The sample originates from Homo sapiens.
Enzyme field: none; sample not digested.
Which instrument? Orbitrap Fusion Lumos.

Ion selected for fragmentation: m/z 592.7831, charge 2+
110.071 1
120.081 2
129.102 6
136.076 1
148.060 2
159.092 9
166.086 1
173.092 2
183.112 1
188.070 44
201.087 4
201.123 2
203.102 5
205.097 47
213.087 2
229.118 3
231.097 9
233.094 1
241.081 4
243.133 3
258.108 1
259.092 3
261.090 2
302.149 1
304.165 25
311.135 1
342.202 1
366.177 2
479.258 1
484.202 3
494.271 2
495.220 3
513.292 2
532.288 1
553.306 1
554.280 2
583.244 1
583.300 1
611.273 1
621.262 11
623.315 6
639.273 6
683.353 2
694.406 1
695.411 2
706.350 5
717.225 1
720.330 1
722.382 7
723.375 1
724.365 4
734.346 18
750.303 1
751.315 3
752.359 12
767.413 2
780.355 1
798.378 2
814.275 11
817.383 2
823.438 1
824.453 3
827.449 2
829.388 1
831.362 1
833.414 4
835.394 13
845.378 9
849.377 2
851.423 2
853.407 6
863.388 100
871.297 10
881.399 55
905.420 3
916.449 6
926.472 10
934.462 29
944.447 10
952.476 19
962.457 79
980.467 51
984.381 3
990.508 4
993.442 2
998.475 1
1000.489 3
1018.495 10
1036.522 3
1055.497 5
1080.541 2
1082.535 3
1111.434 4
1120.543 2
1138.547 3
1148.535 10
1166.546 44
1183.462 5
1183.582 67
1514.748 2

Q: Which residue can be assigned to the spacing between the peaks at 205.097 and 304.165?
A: Observed difference: 99.068. Matching residue: valine (V). Residue mass: 99.068.

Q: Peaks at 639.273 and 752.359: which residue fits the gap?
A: The gap comes to 113.086. The residue that fits is leucine or isoleucine (L/I), residue mass 113.084.

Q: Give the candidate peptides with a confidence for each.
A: EEKDHLEVW (prob. 0.99)

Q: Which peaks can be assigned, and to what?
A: 205.097 is y1, 304.165 is y2, 683.353 is y5, 798.378 is y6, 926.472 is y7, 259.092 is b2, 639.273 is b5, 752.359 is b6, 881.399 is b7, 980.467 is b8, 241.081 is b2-H2O, 484.202 is b4-H2O, 621.262 is b5-H2O, 311.135 is b5-H2O^2+, 734.346 is b6-H2O, 863.388 is b7-H2O, 962.457 is b8-H2O, 231.097 is a2, 611.273 is a5, 724.365 is a6, 853.407 is a7, 952.476 is a8, 201.123 is internal-EV-CO, 229.118 is internal-EV, 243.133 is internal-LE, 342.202 is internal-LEV, 366.177 is internal-DHL, 479.258 is internal-HLEV, 494.271 is internal-KDHL, 495.220 is internal-DHLE, 110.071 is imm(H), 159.092 is imm(W)

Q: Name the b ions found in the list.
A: b2, b5, b6, b7 and b8.

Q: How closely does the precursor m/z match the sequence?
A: Referenced to the computed m/z of 592.7828, the error is +0.6 ppm.

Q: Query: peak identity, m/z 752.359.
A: Assignment for m/z 752.359: b6, i.e. the first 6 residues (EEKDHL), charge 1+.

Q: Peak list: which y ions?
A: y1, y2, y5, y6 and y7.